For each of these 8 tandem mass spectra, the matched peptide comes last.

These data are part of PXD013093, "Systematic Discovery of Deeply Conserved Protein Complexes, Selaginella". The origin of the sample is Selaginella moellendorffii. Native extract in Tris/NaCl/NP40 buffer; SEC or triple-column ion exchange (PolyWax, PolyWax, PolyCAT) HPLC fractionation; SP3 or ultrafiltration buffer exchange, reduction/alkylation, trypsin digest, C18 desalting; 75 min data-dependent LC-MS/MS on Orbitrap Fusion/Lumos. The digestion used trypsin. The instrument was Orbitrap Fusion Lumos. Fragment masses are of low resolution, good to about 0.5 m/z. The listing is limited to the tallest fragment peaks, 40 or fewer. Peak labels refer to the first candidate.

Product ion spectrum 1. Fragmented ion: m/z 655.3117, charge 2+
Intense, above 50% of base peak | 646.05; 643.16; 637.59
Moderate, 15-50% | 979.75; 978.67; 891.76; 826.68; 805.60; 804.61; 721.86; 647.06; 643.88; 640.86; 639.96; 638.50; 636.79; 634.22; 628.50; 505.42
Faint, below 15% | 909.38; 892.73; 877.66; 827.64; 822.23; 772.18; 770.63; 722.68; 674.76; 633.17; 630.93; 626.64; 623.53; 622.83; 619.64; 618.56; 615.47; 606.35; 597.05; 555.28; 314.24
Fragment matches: {"505.42": "y5", "618.56": "y6", "804.61": "y8", "891.76": "y9", "978.67": "y10", "314.24": "b3-H2O", "646.05": "p-H2O++", "805.60": "y8 isotope", "892.73": "y9 isotope", "979.75": "y10 isotope"}
Peptide matches:
- DSESSGELTSGLK [0.90]
Bonds covered: 5 of 12 | Precursor neutral mass: 1308.609 Da

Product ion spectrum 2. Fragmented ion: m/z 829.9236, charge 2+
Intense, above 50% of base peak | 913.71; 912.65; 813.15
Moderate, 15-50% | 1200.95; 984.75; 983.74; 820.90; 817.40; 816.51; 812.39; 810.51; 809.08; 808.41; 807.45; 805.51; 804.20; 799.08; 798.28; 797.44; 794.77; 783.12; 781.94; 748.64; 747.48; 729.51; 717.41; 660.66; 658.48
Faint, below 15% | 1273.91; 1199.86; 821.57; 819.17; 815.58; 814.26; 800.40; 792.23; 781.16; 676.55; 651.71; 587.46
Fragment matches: {"815.58": "y9", "912.65": "y10", "983.74": "y11", "1199.86": "y13", "676.55": "b7", "747.48": "b8", "1273.91": "b14", "658.48": "b7-H2O", "729.51": "b8-H2O", "820.90": "p-H2O++", "748.64": "b8 isotope", "913.71": "y10 isotope", "984.75": "y11 isotope"}
Peptide matches:
- FAVAASEAPAASEAPAAK [0.90]
Bonds covered: 5 of 17 | Precursor neutral mass: 1657.833 Da

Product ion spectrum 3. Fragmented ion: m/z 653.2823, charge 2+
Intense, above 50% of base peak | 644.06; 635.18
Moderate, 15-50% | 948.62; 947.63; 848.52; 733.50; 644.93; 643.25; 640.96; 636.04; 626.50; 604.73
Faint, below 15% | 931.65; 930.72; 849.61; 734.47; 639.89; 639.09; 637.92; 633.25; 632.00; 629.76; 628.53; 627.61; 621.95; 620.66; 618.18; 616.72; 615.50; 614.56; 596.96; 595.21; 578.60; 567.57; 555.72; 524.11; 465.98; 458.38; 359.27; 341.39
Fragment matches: {"733.50": "y6", "848.52": "y7", "947.63": "y8", "524.11": "y9++", "567.57": "y10++", "359.27": "b4", "458.38": "b5", "341.39": "b4-H2O", "644.06": "p-H2O++", "734.47": "y6 isotope", "849.61": "y7 isotope", "948.62": "y8 isotope"}
Peptide matches:
- GDSVVDGNEEER [0.90]
Bonds covered: 5 of 11 | Precursor neutral mass: 1304.550 Da

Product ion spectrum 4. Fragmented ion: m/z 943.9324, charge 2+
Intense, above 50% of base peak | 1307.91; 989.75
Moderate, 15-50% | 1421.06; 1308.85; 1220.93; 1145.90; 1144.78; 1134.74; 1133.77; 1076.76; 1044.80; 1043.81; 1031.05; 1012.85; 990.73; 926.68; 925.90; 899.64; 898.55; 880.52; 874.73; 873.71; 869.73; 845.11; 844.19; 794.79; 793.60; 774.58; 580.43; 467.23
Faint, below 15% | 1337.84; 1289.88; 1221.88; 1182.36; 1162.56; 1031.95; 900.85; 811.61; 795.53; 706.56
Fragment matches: {"793.60": "y6", "989.75": "y8", "1076.76": "y9", "1133.77": "y10", "1220.93": "y11", "1307.91": "y12", "467.23": "b4", "580.43": "b5", "811.61": "b8", "898.55": "b9", "1337.84": "b13", "1289.88": "y12-H2O", "880.52": "b9-H2O", "899.64": "b9 isotope", "990.73": "y8 isotope", "1134.74": "y10 isotope", "1221.88": "y11 isotope", "1308.85": "y12 isotope"}
Peptide matches:
- DGYMISSGSPVNEFIDR [0.99]
Bonds covered: 8 of 16 | Precursor neutral mass: 1885.850 Da

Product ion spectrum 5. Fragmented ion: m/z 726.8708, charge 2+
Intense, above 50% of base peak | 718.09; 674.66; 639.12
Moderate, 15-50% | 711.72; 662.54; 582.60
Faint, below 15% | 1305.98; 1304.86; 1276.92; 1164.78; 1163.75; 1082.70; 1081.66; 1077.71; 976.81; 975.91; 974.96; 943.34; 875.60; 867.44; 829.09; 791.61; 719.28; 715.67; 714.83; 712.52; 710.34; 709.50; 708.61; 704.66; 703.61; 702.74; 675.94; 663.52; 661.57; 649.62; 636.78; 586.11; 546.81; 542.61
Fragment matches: {"662.54": "y7", "875.60": "y10", "649.62": "b7", "791.61": "b9", "1163.75": "b13", "1276.92": "b14", "718.09": "p-H2O++", "663.52": "y7 isotope", "1164.78": "b13 isotope"}
Peptide matches:
- IPQPAAAAAGDEALAS [0.90]
Bonds covered: 5 of 15 | Precursor neutral mass: 1451.727 Da

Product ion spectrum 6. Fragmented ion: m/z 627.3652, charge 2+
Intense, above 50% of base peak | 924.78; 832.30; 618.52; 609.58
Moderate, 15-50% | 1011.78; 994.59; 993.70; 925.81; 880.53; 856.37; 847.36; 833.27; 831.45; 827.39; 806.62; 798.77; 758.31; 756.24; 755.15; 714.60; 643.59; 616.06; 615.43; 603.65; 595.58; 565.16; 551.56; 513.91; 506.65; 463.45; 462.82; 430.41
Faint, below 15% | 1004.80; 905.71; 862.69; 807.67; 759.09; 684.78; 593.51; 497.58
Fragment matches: {"430.41": "y4", "643.59": "y6", "714.60": "y7", "924.78": "y9", "462.82": "y9++", "1011.78": "y10", "506.65": "y10++", "593.51": "b6-H2O", "806.62": "b8-H2O", "905.71": "b9-H2O", "1004.80": "b10-H2O", "618.52": "p-H2O++", "807.67": "b8-H2O isotope", "925.81": "y9 isotope"}
Peptide matches:
- ELSPLANVVVGR [0.99]
Bonds covered: 5 of 11 | Precursor neutral mass: 1252.716 Da

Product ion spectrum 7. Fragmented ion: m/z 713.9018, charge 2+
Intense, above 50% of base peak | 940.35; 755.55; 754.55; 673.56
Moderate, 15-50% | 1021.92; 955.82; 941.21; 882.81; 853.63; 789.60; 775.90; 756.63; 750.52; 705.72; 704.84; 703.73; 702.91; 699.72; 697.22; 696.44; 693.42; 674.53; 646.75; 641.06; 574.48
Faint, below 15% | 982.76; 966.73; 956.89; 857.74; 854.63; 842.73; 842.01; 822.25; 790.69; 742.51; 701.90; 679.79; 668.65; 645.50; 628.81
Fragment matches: {"754.55": "y7", "853.63": "y8", "574.48": "b5", "673.56": "b6", "966.73": "y9 or b9", "755.55": "y7 isotope", "854.63": "y8 isotope"}
Peptide matches:
- AFLELVPPVDQAK [0.90]
Bonds covered: 2 of 12 | Precursor neutral mass: 1425.789 Da

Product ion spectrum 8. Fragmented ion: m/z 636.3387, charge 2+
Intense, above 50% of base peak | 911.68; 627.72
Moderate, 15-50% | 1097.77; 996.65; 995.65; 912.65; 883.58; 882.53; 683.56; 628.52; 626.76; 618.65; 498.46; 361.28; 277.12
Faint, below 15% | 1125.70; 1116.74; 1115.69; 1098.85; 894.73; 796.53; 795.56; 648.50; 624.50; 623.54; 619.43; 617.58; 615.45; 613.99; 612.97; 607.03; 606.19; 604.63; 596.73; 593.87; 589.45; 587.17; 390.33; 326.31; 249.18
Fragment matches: {"361.28": "y3", "589.45": "y5", "1115.69": "y10", "683.56": "b6", "911.68": "b8", "1097.77": "b10", "627.72": "p-H2O++", "912.65": "b8 isotope", "1098.85": "b10 isotope"}
Peptide matches:
- RGQVLEIDGER [0.99]
Bonds covered: 4 of 10 | Precursor neutral mass: 1270.663 Da